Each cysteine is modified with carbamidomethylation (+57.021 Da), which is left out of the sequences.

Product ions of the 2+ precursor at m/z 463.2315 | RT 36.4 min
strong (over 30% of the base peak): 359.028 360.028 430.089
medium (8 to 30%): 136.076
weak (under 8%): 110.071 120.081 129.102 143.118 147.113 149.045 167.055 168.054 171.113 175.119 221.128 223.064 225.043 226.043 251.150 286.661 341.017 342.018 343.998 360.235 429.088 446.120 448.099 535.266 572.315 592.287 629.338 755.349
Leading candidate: GLYGGMTAR
Conf.: very likely
Other possibilities: none
Modified residues: none
Calculated monoisotopic mass: 924.4487 Da
Precursor mass error: -0.3 ppm
Explained intensity: 12%
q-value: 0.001
From protein: Probable phosphate transport protein mir1 (A0A0F7SRC9)
Peak assignments: 175.12 [y1], 535.27 [y5], 592.29 [y6], 755.35 [y7], 171.11 [b2], 143.12 [a2], 136.08 [Y immonium]

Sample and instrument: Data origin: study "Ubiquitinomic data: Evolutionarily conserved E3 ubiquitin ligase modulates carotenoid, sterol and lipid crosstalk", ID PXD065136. The specimen is from Phaffia rhodozyma. Sample conditions: strain: CBS 6938; genotype: wild type; material: cells; time: 12 h culture; extract: K-ε-GG ubiquitin remnant peptide enrichment. Proteolysis: trypsin. The mass spectrometer used was Q Exactive HF-X, with HCD as the fragmentation method.